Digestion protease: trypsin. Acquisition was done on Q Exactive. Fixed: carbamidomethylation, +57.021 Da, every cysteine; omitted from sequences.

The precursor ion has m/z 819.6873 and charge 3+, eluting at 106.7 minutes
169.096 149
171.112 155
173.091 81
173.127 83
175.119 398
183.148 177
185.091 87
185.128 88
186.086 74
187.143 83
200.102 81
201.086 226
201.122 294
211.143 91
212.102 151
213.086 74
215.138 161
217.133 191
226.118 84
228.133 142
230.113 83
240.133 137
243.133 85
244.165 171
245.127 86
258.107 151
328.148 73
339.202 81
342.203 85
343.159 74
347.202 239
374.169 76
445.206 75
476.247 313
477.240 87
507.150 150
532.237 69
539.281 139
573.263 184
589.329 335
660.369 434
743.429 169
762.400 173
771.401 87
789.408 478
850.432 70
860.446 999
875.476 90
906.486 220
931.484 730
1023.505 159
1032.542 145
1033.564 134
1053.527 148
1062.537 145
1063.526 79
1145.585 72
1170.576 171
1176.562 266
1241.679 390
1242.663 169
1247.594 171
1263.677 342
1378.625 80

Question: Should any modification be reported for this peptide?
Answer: Modifications to report: none.

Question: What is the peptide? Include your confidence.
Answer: GDSCSPFEAQMANMAAEALEATR
How sure: secure, 99%

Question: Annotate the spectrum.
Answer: {"173.091": "int(AT)", "175.119": "y1", "185.091": "int(SP)", "185.128": "int(AL)", "186.086": "int(AN)", "200.102": "int(AQ)", "201.086": "int(EA)", "215.138": "int(LE-CO)", "217.133": "int(PF-CO)", "230.113": "y4-NH3++", "243.133": "int(LE)", "245.127": "int(PF)", "343.159": "int(AAEA)", "347.202": "y3", "374.169": "int(PFE)", "445.206": "int(PFEA)", "476.247": "y4", "507.150": "b5", "573.263": "int(PFEAQ)", "589.329": "y5", "660.369": "y6", "771.401": "y7-H2O", "789.408": "y7", "860.446": "y8", "931.484": "y9", "1062.537": "y10", "1176.562": "y11", "1247.594": "y12", "1378.625": "y13"}

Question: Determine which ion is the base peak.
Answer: You are looking at y8 at m/z 860.446, which corresponds to the last 8 residues (AEALEATR), charge 1+.

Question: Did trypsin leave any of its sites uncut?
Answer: Missed sites: 0.

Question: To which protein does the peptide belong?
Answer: Gelsolin-like domain-containing protein (PANT1444_LOCUS3484, A0A7S0HCW5), residues 220 to 242; number of other genes with the same peptide: 1.